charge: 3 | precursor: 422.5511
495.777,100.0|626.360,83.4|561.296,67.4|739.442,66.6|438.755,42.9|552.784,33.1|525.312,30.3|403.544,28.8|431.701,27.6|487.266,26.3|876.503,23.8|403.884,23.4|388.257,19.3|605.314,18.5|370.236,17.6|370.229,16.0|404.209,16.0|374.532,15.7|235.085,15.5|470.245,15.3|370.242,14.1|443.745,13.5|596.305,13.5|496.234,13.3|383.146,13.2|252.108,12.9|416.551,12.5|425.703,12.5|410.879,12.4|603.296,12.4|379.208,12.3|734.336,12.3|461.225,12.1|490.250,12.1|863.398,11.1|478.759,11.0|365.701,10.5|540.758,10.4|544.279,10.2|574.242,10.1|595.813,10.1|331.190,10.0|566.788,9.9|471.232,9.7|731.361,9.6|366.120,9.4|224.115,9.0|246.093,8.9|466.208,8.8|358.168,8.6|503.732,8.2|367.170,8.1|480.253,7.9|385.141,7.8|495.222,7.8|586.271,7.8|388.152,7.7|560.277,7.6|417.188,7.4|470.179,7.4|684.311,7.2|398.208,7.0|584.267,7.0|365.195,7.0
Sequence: GSMNHLTHQLK
Confidence: high
Close rivals: none close
Formula: C53H88N18O16S; Calculated monoisotopic mass: 1264.6346 Da; Explained intensity: 64%; Cleavages seen: 10 of 10; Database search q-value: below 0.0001
Marked peaks: 388.257 is y3 | 525.312 is y4 | 626.360 is y5 | 739.442 is y6 | 370.229 is y6²⁺ | 876.503 is y7 | 438.755 is y7²⁺ | 495.777 is y8²⁺ | 561.296 is y9²⁺ | 374.532 is y9³⁺ | 403.544 is y10³⁺ | 503.732 is b9²⁺ | 560.277 is b10²⁺ | 370.242 is y3-H2O | 487.266 is y8-NH3²⁺ | 552.784 is y9-NH3²⁺ | 595.813 is y10-H2O²⁺ | 596.305 is y10-NH3²⁺ | 495.222 is b9-NH3²⁺ | 416.551 is precursor-H2O³⁺ | 224.115 is int NH-CO | 252.108 is int NH | 365.195 is int NHL | 367.170 is int THQ | 379.208 is int HQL | 383.146 is int MNH | 470.179 is int SMNH | 480.253 is int LTHQ | 496.234 is int MNHL

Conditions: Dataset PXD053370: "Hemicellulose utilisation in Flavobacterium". Material from Flavobacterium sp. F52 was analysed. Conditions of this sample: strain: DSM2064 (UW101); material: whole cells; medium: minimal A medium with glucose. Cleavage enzyme: trypsin. The instrument in this experiment was Orbitrap Fusion.